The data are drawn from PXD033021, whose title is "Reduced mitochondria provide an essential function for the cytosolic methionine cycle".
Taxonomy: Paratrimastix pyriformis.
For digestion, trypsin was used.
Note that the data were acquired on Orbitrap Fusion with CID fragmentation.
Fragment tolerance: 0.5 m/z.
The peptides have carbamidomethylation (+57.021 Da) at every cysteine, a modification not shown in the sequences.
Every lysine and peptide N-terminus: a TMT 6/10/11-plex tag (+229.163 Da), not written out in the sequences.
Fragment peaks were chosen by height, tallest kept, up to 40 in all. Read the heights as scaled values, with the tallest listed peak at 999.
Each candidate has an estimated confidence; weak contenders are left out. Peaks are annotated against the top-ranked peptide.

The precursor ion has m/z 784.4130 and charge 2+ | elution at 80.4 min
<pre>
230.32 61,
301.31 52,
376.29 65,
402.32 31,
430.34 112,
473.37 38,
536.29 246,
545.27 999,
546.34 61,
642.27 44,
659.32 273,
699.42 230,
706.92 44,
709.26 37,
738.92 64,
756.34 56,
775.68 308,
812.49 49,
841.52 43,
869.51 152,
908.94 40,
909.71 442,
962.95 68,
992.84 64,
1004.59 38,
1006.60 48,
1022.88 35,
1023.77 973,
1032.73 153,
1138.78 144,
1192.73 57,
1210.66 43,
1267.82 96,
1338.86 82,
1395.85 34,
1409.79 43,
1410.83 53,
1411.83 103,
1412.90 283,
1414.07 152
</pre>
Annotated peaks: {"376.29": "y1", "536.29": "y2", "699.42": "y3", "812.49": "y4", "909.71": "y5", "1023.77": "y6", "1138.78": "y7", "1267.82": "y8", "301.31": "b1", "430.34": "b2", "545.27": "b3", "659.32": "b4", "756.34": "b5", "869.51": "b6", "1032.73": "b7", "1192.73": "b8", "1006.60": "y6-NH3", "642.27": "b4-NH3", "402.32": "a2", "841.52": "a6", "1004.59": "a7", "775.68": "p-H2O^2", "546.34": "b3 iso1"}
First choice: AEDNPLYCK 99%
Elemental formula: C63[13C]8H112N14[15N]2O21S
Mass error: -0.2 ppm
Intensity explained: 79%
Bonds covered: 8 of 8
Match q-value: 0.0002
Organism: Paratrimastix pyriformis